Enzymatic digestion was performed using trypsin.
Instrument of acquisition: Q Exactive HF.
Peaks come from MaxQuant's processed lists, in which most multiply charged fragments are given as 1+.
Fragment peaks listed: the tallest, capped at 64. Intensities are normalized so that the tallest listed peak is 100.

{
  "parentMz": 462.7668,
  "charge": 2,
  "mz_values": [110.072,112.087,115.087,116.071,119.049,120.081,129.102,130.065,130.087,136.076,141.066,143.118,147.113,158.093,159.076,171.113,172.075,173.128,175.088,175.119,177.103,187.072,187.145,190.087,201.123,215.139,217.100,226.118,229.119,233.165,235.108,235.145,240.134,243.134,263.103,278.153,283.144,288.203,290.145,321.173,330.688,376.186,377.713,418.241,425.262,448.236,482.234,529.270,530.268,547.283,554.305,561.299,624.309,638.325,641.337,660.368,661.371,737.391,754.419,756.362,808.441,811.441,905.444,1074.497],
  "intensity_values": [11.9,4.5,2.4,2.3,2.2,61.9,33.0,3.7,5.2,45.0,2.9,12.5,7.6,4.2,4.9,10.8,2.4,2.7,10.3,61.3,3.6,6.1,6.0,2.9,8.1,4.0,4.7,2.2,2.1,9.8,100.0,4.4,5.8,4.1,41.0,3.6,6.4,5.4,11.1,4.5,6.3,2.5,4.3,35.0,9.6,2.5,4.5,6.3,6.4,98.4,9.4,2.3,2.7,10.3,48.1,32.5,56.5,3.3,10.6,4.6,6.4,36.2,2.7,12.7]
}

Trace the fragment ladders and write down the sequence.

The neutral mass is 923.519 Da for the 2+ precursor at m/z 462.7668.

y ions read from the C-terminal end; the starting point is water plus a proton (19.018):
y1 175.119: +156.101 = R
y2 288.203: +113.084 = L/I
y3 425.262: +137.059 = H
y4 554.305: +129.043 = E
y5 641.337: +87.032 = S
y6 754.419: +113.082 = L/I
y7 811.441: +57.022 = G
MH+ minus the last y ion: 113.09 = L/I

Calculated mass 923.519 Da; matched peptide LGLSEHIR. These steps cannot tell L from I.

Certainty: 0.99
Interpreted peaks: immonium H 110.072, immonium R-NH3 112.087, a2 143.118, y1-NH3 158.093, b2 171.113, y1 175.119, y2 288.203, y5^2+ 321.173, y6^2+ 377.713, y3 425.262, y4 554.305, y5-NH3 624.309, y5 641.337, y6-NH3 737.391, y6 754.419, y7 811.441